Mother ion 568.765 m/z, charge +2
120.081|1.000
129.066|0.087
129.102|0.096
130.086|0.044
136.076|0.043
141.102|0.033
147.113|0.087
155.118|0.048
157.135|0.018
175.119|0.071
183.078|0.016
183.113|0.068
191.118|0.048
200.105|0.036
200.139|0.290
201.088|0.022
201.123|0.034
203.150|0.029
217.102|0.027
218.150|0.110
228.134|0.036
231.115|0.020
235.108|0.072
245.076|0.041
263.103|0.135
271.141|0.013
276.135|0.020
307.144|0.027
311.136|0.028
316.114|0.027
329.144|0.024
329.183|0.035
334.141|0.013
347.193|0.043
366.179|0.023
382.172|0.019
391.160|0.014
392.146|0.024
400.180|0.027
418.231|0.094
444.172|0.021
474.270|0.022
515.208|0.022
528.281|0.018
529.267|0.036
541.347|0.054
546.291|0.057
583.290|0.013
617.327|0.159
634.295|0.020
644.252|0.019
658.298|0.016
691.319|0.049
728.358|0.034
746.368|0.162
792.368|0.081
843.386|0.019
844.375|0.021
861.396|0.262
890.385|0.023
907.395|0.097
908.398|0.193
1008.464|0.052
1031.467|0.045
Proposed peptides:
* GAFDEAQAEAK: 0.99
Modifications: none | Calculated mass: 1135.5146 Da | Backbone bonds with an ion: 9 of 10 | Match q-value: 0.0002
Peak labels:
147.113 y1
218.150 y2
347.193 y3
418.231 y4
546.291 y5
617.327 y6
746.368 y7
861.396 y8
1008.464 y9
129.066 b2
276.135 b3
391.160 b4
129.102 y1-H2O
130.086 y1-NH3
200.139 y2-H2O
201.123 y2-NH3
329.183 y3-H2O
528.281 y5-H2O
529.267 y5-NH3
728.358 y7-H2O
843.386 y8-H2O
844.375 y8-NH3
183.078 internal-EA-H2O
200.105 internal-AQ
201.088 internal-EA
235.108 internal-FD-CO
245.076 internal-DE
263.103 internal-FD
271.141 internal-AQA
311.136 internal-EAQ-H2O
316.114 internal-DEA
329.144 internal-EAQ
334.141 internal-AFD
392.146 internal-FDE
400.180 internal-EAQA
444.172 internal-DEAQ
120.081 F immonium
Probably co-isolated: NIDTGC[Carbamidomethyl]GLER, 2+, precursor 567.76. Ions: y1 175.119, b2 228.134, y4 474.270, y5 634.295, y6 691.319, y7 792.368, y8 907.395

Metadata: Enzymatic digestion was performed using trypsin. Mass spectrometer Q Exactive HF, fragmentation HCD.